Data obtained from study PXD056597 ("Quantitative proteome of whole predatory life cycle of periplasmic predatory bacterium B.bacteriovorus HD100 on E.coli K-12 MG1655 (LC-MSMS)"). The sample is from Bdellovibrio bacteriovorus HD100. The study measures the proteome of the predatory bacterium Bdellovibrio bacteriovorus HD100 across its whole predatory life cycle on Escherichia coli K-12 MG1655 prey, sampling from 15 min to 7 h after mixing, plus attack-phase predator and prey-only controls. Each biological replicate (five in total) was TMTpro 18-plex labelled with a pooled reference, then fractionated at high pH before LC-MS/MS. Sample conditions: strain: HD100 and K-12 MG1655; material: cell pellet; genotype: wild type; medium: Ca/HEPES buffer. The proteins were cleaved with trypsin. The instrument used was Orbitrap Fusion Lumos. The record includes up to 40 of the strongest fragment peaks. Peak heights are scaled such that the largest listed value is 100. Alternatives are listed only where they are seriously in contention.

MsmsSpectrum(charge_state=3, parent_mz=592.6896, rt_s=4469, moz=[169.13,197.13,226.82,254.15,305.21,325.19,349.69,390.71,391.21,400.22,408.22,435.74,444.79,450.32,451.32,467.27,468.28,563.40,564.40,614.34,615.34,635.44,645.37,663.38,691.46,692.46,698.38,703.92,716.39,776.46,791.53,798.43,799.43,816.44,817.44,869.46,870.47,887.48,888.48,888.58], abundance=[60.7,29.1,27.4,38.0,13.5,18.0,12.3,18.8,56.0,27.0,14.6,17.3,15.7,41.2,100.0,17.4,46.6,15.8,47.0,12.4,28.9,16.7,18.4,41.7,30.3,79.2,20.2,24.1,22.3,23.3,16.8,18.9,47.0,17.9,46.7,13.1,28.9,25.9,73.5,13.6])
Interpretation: (tmtpro)-YFTTAPVGAIK(tmtpro)
Certainty: 0.99
Could also be: none close
PTMs: a TMTpro tag on the N-terminus and a TMTpro tag on K11
Theoretical neutral mass: 1775.0479 Da
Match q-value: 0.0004
Protein match: Probable acetyl-CoA acetyltransferase (Bd2095, Q6MLB9)
Taxon: Bdellovibrio bacteriovorus
Peak assignments:
y1: 451.32
y4: 692.46
b5: 888.48
internal-PV-CO: 169.13
b4-H2O: 799.43
y2: 564.40
b4: 817.44
b1: 468.28
internal-PVG: 254.15
internal-PV: 197.13
b2: 615.34
b5-H2O: 870.47
b3: 716.39
b3-H2O: 698.38
internal-APVG: 325.19
y5: 791.53
y3: 635.44
y6 2+: 444.79
y6: 888.58
tag ion: 305.21